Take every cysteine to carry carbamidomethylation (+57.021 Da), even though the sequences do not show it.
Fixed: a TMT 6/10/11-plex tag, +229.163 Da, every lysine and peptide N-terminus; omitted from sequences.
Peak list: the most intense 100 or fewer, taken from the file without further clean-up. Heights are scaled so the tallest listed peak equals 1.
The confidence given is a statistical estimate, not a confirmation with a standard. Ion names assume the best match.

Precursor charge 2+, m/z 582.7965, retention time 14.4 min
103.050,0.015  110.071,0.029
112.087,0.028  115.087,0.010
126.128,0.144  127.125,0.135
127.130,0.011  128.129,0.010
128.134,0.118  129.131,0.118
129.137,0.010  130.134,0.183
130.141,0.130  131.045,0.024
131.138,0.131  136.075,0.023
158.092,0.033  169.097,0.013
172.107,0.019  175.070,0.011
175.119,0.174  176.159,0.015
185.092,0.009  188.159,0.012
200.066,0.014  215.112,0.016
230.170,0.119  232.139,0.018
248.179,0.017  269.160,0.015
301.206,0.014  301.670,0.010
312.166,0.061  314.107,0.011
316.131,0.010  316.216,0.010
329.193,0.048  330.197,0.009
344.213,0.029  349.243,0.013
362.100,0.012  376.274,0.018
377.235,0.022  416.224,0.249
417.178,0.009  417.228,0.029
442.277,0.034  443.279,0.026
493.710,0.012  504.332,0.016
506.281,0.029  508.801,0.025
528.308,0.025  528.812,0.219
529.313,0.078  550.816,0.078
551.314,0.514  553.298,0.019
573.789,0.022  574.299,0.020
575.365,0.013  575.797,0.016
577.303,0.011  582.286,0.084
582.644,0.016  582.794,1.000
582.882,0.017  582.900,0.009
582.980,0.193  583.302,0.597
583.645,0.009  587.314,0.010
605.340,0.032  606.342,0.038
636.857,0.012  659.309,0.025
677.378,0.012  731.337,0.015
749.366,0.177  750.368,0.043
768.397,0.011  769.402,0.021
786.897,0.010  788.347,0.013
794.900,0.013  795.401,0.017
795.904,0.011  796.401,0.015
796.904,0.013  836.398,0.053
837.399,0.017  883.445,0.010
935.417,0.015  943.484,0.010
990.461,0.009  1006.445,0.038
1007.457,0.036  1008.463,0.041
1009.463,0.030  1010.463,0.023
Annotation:
| m/z | ion |
|---|---|
| 175.119 | y1 +R |
| 232.139 | y2 +G |
| 329.193 | y3 +P |
| 416.224 | y4 +S |
| 659.309 | y6 +QD |
| 788.347 | y7 +E |
| 377.235 | b1 +F |
| 506.281 | b2 +E |
| 749.366 | b4 +QD |
| 836.398 | b5 +S |
| 990.461 | b7 +PG |
| 158.092 | y1-NH3 |
| 215.112 | y2-NH3 |
| 312.166 | y3-NH3 |
| 349.243 | a1 |
| 606.342 | a3 |
| 573.789 | parent-H2O(2+) |
| 582.794 | parent(2+) |
| 112.087 | imm. R-NH3 |
| 230.170 | intact tag |
| 126.128 | reporter |
| 127.125 | reporter |
| 127.130 | reporter |
| 128.129 | reporter |
| 128.134 | reporter |
| 129.131 | reporter |
| 129.137 | reporter |
| 130.134 | reporter |
| 130.141 | reporter |
| 131.138 | reporter |
| 330.197 | y3 M+1 |
| 417.228 | y4 M+1 |
| 750.368 | b4 M+1 |
| 837.399 | b5 M+1 |
Assignment: FEQDSPGR
Reliability: 99%
Modified residues: only the fixed ones | Elemental formula: C47[13C]4H78N13[15N]O17 | Theoretical neutral mass: 1163.5774 Da | Error: +0.9 ppm | Matched intensity: 54% | Backbone bonds with an ion: 6 of 7 | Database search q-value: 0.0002 | Protein: MarR family transcriptional regulator (DQK91_09620, A0A6P1ZH21) | Location: 9-16 | Order taken from the database: Q3-D4

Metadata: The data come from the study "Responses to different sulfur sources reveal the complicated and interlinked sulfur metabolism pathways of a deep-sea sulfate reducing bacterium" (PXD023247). Biological source: Oceanidesulfovibrio marinus. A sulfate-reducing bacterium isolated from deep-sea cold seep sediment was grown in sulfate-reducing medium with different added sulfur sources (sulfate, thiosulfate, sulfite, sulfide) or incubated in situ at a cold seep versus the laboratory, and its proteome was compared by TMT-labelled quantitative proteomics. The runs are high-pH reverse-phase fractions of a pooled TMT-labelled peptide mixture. Sample details: run type: fraction series; strain: CS1; material: cells. The sample was digested using trypsin. For these measurements the instrument was Q Exactive Plus and fragmentation was done by HCD.